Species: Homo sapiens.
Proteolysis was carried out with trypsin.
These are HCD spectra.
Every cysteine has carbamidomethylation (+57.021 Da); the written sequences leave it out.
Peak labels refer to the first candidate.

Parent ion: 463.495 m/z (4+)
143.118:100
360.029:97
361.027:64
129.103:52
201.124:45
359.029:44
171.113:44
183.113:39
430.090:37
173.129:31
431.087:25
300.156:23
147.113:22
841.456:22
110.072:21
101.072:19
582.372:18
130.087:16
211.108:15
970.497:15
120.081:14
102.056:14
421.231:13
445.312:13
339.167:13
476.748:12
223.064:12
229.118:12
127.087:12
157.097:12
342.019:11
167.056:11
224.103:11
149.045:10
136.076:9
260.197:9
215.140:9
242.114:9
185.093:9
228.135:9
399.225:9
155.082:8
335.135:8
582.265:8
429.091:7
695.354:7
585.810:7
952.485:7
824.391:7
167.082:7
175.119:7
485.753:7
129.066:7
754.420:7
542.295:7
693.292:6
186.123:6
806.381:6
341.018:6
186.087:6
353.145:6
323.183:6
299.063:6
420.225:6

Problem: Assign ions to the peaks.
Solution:
  143.12 a2
  129.10 y1-H2O
  171.11 b2
  300.16 b3
  147.11 y1
  841.46 y8
  110.07 immonium H
  101.07 immonium Q
  582.37 y5
  130.09 y1-NH3
  970.50 y9
  102.06 immonium E
  421.23 y8²⁺
  445.31 y4
  476.75 y9-H2O²⁺
  224.10 internal-GPS-H2O
  260.20 y2
  242.11 internal-GPS
  399.23 b4
  585.81 y11²⁺
  952.49 y9-H2O
  485.75 y9²⁺
  754.42 y7
  542.30 y10²⁺
  323.18 internal-HGK

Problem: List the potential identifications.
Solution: AVEVQGPSLESGDHGKIK
Est. probability: 99%

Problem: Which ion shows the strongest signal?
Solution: m/z: 143.118 | Ion: a2 | Description: the first 2 residues (AV), charge 1+, minus CO